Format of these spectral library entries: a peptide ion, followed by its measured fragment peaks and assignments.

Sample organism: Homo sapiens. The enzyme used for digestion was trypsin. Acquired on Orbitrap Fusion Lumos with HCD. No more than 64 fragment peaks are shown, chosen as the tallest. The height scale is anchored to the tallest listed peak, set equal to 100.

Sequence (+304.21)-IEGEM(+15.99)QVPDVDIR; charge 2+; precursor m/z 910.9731
```text
175.119	8.3 [y1]
178.404	6.3
178.410	30.3
230.170	4.8
288.203	72.3 [y2]
305.214	4.4 [cleaved tag]
327.166	2.9
390.304	6.8 [a1]
403.230	2.6 [y3]
418.299	13.8 [b1]
427.182	3.6 [int PDVD]
502.298	17.2 [y4]
547.342	8.4 [b2]
572.851	7.2
573.352	15.6
604.363	2.2 [b3]
705.411	2.9 [a4]
714.378	11.2 [y6]
733.405	8.6 [b4]
774.253	1.7
813.446	2.8 [y7]
816.442	2.7 [b5-64]
835.955	5.5
836.449	10.2
869.967	2.4
878.973	100.0 [precursor-64^2]
880.440	2.7 [b5]
901.967	2.6 [precursor-18^2]
903.461	3.1
941.503	2.3 [y8]
944.500	8.3 [b6-64]
984.558	2.5
990.577	1.9
1008.498	5.7 [b6]
1015.574	2.6
1024.541	6.0 [y9-64]
1043.569	14.4 [b7-64]
1088.540	2.1 [y9]
1107.567	11.3 [b7]
1145.695	4.1
1210.605	7.7 [y11-64]
1255.647	5.3 [b9-64]
1274.603	3.0 [y11]
1319.649	3.1 [b9]
1339.647	11.2 [y12-64]
1403.646	2.9 [y12]
1452.733	2.6
1469.743	10.9 [b11-64]
1527.774	2.9
1533.741	4.6 [b11]
1578.781	1.9
1584.799	1.7
1594.807	4.1
1595.803	13.1
1596.802	16.6
1599.814	8.6
1600.817	11.0
1601.820	15.7
1648.798	1.6
1659.802	5.1
1660.798	5.8
1663.814	3.3
1664.817	4.8
1665.817	5.7
```
Certainty: secure

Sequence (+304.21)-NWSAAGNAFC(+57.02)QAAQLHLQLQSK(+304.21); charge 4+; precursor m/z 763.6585
```text
110.071	5.1 [H immonium]
120.081	20.8 [F immonium]
165.102	4.9
178.407	100.0
178.414	4.7
200.103	5.0 [int QA]
230.170	7.1
243.109	12.4 [int AGN]
251.150	5.2 [int LH]
289.096	7.0 [int C(+57.02)Q]
305.214	4.8 [cleaved tag]
323.225	4.4
337.683	7.0
345.156	4.4 [int WSA]
360.134	4.6 [int C(+57.02)QA]
373.201	18.2
382.208	4.5
416.193	4.5 [int WSAA]
417.725	9.7
419.257	10.7 [b1]
451.320	26.1 [y1]
529.772	4.6
538.352	31.7 [y2]
538.776	64.7
545.300	10.9
552.368	5.6
579.351	12.6 [y7^2]
605.337	11.0 [b2]
635.893	5.1 [y8^2]
649.385	5.7 [y3-17]
666.411	19.2 [y3]
674.359	12.3 [b3-18]
692.368	21.5 [b3]
702.902	4.9
734.901	4.5
735.440	11.4 [y10^2]
735.942	13.8 [y10^2 iso1]
742.765	18.7
745.397	7.4 [b4-18]
770.960	17.0 [y11^2]
771.461	19.2 [y11^2 iso1]
779.495	18.0 [y4]
794.493	7.6
826.478	12.6 [y12-17^2]
834.443	21.0 [b5]
834.989	5.1 [y12^2]
835.494	7.0 [y12^2 iso1]
890.527	4.8 [y5-17]
891.465	17.0 [b6]
906.496	4.7 [y13-17^2]
907.552	20.4 [y5]
915.004	16.0 [y13^2]
915.506	24.8 [y13^2 iso1]
988.537	12.7 [y14^2]
989.040	16.9 [y14^2 iso1]
991.526	6.1
1005.507	14.3 [b7]
1020.637	17.2 [y6]
1076.543	19.0 [b8]
1157.695	16.4 [y7]
1223.612	5.9 [b9]
1224.614	6.8 [b9 iso1]
1270.777	5.4 [y8]
1821.958	6.8
```
Certainty: secure

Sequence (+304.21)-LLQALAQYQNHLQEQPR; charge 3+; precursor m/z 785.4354
```text
110.071	10.1 [H immonium]
136.076	12.5 [Y immonium]
149.471	7.4
149.481	8.7
149.490	11.7
149.496	9.8
149.500	11.2
149.505	12.6
149.510	10.9
149.515	22.4
149.520	20.3
149.525	37.9
149.530	35.7
149.535	42.6
149.540	100.0
149.546	95.8
149.551	39.6
149.556	40.4
149.561	37.0
149.566	22.3
149.571	23.0
149.576	10.1
149.581	13.5
149.586	10.2
149.591	10.8
149.596	11.2
149.601	6.6
149.606	9.5
149.615	7.6
149.630	6.5
177.112	7.9
178.406	39.5
178.413	7.4
255.145	7.9 [y2-17]
272.171	16.5 [y2]
330.224	26.2
365.743	27.1
400.230	16.7 [y3]
418.299	21.2 [b1]
422.285	15.1
454.241	10.4 [y7^2]
529.273	11.1 [y4]
531.382	26.8 [b2]
656.823	9.3 [y10^2]
657.330	33.9 [y5]
659.441	33.7 [b3]
730.478	80.4 [b4]
770.415	37.6 [y6]
779.759	16.2 [precursor-17^3]
792.944	7.4 [b11^2]
843.562	32.0 [b5]
907.473	28.3 [y7]
914.599	32.4 [b6]
1021.516	41.8 [y8]
1042.658	22.9 [b7]
1132.549	10.2 [y9-17]
1149.574	32.3 [y9]
1205.721	7.4 [b8]
1312.637	36.5 [y10]
1423.669	10.3 [y11-17]
1440.695	19.7 [y11]
1511.732	24.7 [y12]
1624.816	6.8 [y13]
1695.854	8.4 [y14]
```
Certainty: secure

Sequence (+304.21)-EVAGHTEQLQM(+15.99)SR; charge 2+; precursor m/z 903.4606
```text
175.119	1.8 [y1]
178.410	1.7
230.170	1.8
262.151	1.3 [y2]
270.120	1.4
406.263	1.4 [a1]
434.258	9.3 [b1]
505.332	1.5 [a2]
533.327	5.4 [b2]
578.801	1.9 [b8^2]
604.364	4.4 [b3]
635.343	1.5 [b9^2]
661.386	2.6 [b4]
699.373	1.7 [b10^2]
714.391	2.4 [y6-64]
770.450	2.1 [a5]
778.389	1.3 [y6]
798.445	2.6 [b5]
828.444	1.3
828.938	5.8
843.435	1.3 [y7-64]
849.450	1.7
862.458	4.4
871.462	100.0 [precursor-64^2]
894.457	3.0 [precursor-18^2]
899.493	1.1 [b6]
944.481	2.5 [y8-64]
1008.479	1.4 [y8]
1028.536	2.0 [b7]
1081.540	1.9 [y9-64]
1138.562	4.5 [y10-64]
1156.594	1.8 [b8]
1202.560	2.0 [y10]
1209.598	5.4 [y11-64]
1269.678	1.8 [b9]
1273.598	2.0 [y11]
1308.667	5.3 [y12-64]
1369.742	1.2
1372.666	2.0 [y12]
1437.710	1.0
1512.753	1.7
1563.760	1.1
1564.758	1.3
1569.776	1.4
1579.782	1.7
1580.781	8.5
1581.780	12.0
1584.792	6.1
1585.794	8.4
1586.798	11.6
1644.777	3.0
1645.777	4.3
1648.788	2.3
1649.792	3.0
1650.795	4.2
```
Certainty: secure

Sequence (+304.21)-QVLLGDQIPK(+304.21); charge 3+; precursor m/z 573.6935
```text
110.071	1.9
120.081	3.1
145.061	1.7 [int GD-28]
147.076	1.4
171.113	1.4 [int LG]
173.055	5.2 [int GD]
178.408	22.5
183.149	2.1
190.082	2.1
197.128	1.7
226.082	1.9
230.170	3.8
244.092	4.4 [int DQ]
244.129	5.2
274.690	26.4 [y2^2]
283.103	2.1
286.139	6.3 [int LGD]
301.114	4.6 [int GDQ]
301.203	1.4
303.166	1.9
305.214	4.8 [cleaved tag]
323.216	8.6
354.207	1.8
376.735	4.1
379.758	4.7
388.288	4.5
399.224	2.0 [int LLGD]
408.269	2.7
408.730	1.7
414.198	4.8 [int LGDQ]
418.298	1.8
432.270	1.3
433.273	16.9 [b1]
451.320	23.2 [y1]
504.346	1.5 [a2]
531.339	1.4
532.342	33.9 [b2]
547.371	4.2
548.373	100.0 [y2]
550.388	1.4
560.373	2.1
586.353	1.7
617.431	1.7 [a3]
625.898	2.6
629.392	1.6
644.422	2.0
645.425	50.4 [b3]
655.410	3.5
661.458	3.1 [y3]
707.407	1.7
724.457	2.3
730.514	1.3 [a4]
738.455	1.6
752.463	5.2
758.437	4.8
758.509	22.8 [b4]
778.445	1.3
815.531	6.1 [b5]
855.326	1.5
930.557	17.6 [b6]
947.584	4.8
1030.620	3.4 [a7]
1058.616	21.2 [b7]
1171.699	2.2 [b8]
```
Certainty: secure

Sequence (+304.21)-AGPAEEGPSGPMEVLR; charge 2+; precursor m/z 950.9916
```text
175.119	14.3 [y1]
178.401	1.9
178.407	100.0
178.414	6.9
178.416	3.4
230.170	7.7
233.180	3.5
288.203	2.4 [y2]
290.146	10.5
305.214	9.5 [cleaved tag]
348.257	7.2 [a1]
358.143	2.9 [int PME]
376.252	23.2 [b1]
387.271	6.2 [y3]
433.273	13.4 [b2]
451.321	9.6
452.284	2.7
502.225	21.0
539.314	2.2
601.363	7.4 [b4]
699.364	2.0
702.411	2.3 [a5]
730.406	10.3 [b5]
735.469	2.3
744.407	5.5 [y6]
784.400	1.9 [y7-17]
796.383	5.0
801.429	4.1 [y7]
859.448	16.8 [b6]
883.449	3.0
916.469	8.8 [b7]
919.013	5.5
941.986	8.6 [precursor-18^2]
985.513	10.4 [y9]
996.543	1.9
1042.534	39.5 [y10]
1100.554	3.7 [b9]
1106.509	10.0
1157.576	5.9 [b10]
1171.576	15.5 [y11]
1300.619	7.9 [y12]
1337.506	1.9
1338.660	3.0
1371.658	3.7 [y13]
1385.663	2.0 [b12]
1400.668	7.6
1468.709	16.7 [y14]
1508.703	1.9 [y15-17]
1514.712	4.2 [b13]
1525.730	34.8 [y15]
1596.765	8.0
1668.799	5.0
1671.810	8.0
1722.821	5.0
1726.843	6.0
1728.835	6.0
1738.841	9.3
1739.838	33.0
1740.839	44.3
1743.847	24.6
1744.851	29.0
1745.856	41.9
1771.845	2.8
1821.419	4.3
```
Certainty: secure